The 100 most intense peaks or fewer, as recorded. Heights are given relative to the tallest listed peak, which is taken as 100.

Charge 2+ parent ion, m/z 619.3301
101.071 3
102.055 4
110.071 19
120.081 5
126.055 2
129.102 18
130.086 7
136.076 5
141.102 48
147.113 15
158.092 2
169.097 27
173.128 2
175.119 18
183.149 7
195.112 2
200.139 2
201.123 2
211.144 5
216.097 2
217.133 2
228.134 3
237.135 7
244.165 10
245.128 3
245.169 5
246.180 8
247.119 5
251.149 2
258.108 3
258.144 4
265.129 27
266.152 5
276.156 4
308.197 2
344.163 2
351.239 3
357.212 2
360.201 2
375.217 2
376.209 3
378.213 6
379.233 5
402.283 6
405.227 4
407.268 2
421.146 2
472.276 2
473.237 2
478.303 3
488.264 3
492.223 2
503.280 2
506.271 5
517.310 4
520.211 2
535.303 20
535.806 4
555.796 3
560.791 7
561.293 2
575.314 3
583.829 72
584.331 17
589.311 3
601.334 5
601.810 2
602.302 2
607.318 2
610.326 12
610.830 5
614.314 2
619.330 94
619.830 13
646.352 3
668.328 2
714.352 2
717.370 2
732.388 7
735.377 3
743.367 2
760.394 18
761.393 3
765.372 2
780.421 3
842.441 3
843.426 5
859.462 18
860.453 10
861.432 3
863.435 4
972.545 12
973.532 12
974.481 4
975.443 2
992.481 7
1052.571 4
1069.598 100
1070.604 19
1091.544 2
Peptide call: [+27.9949]-VHLQTQQEVK (90%)
Monoisotopic mass: 1236.6463 Da
Precursor mass error: -0.5 ppm
Explained intensity: 37%
From protein: Mitochondrial dicarboxylate carrier (Slc25a10, Q9QZD8)
Species: Mus musculus
Fragment ions:
101.071,Q immonium
102.055,E immonium
110.071,H immonium
129.102,y(1)-18
130.086,y(1)-17
147.113,y(1)
237.135,a(2)
246.180,y(2)
247.119,b(2)-18
265.129,b(2)
357.212,y(3)-18
360.201,b(3)-18
378.213,b(3)
488.264,b(4)-18
503.280,y(4)
506.271,b(4)
555.796,y(9)^2+
589.311,b(5)-18
607.318,b(5)
610.326,prec-18^2+
610.830,prec-18^2+ iso1
614.314,y(5)-17
619.330,prec^2+
619.830,prec^2+ iso1
717.370,b(6)-18
732.388,y(6)
735.377,b(6)
842.441,y(7)-18
843.426,y(7)-17
860.453,y(7)
863.435,b(7)
973.532,y(8)
975.443,b(8)-17
992.481,b(8)
1091.544,b(9)

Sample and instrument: This one is from Mus musculus. Recorded for this sample: genotype: wild type; material: lung; extract: integral membrane fraction (carbonate-extracted); time: adult. Digestion protease: trypsin.